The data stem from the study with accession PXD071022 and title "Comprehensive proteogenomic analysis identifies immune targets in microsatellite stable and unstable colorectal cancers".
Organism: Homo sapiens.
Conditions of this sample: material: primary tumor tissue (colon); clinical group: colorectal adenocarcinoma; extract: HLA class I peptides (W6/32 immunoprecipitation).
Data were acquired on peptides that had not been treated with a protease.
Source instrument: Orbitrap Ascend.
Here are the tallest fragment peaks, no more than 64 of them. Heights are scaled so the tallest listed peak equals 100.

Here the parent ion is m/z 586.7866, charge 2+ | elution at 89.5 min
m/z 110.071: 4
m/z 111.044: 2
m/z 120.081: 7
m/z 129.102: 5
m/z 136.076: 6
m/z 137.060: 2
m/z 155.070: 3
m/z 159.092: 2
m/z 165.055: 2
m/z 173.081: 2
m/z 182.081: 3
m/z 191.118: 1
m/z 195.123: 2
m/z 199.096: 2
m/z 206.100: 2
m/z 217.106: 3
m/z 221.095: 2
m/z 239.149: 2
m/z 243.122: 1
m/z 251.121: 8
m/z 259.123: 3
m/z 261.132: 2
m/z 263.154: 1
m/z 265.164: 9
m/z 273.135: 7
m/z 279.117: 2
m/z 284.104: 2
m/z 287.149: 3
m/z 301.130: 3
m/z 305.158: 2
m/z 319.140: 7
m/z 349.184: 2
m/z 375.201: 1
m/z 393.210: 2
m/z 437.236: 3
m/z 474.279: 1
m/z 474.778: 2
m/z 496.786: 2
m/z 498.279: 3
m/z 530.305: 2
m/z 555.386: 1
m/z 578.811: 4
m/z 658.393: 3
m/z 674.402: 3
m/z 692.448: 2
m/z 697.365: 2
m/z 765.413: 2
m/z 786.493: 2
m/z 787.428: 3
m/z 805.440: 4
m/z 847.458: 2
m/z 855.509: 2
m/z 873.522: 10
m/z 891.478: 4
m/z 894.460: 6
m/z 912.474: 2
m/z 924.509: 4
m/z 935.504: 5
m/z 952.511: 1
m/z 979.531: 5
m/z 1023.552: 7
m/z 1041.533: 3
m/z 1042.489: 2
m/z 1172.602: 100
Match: MFEVQDLKY
Posterior probability: 90%
Modifications: none | Calculated mass: 1171.5583 Da | Backbone bonds with an ion: 4 of 8 | Protein: Cytoplasmic dynein 1 heavy chain 1 (DYNC1H1, Q14204) | Residues: 2342-2350 | Observed mass: 1171.559 Da | Order not fixed by the main ion series: V4-K8
Peak assignments: {"y1": 182.081, "y6": 765.413, "y7": 894.460, "y8": 1041.533, "b2": 279.117, "y4-17^2": 261.132, "a2": 251.121, "Imm-F": 120.081, "Imm-Y": 136.076}
Probable co-eluting peptide: NWSKILLHY [z=2] - b2 301.130, y2 319.140, y5 658.393, y6 786.493, b7 855.509, y7 873.522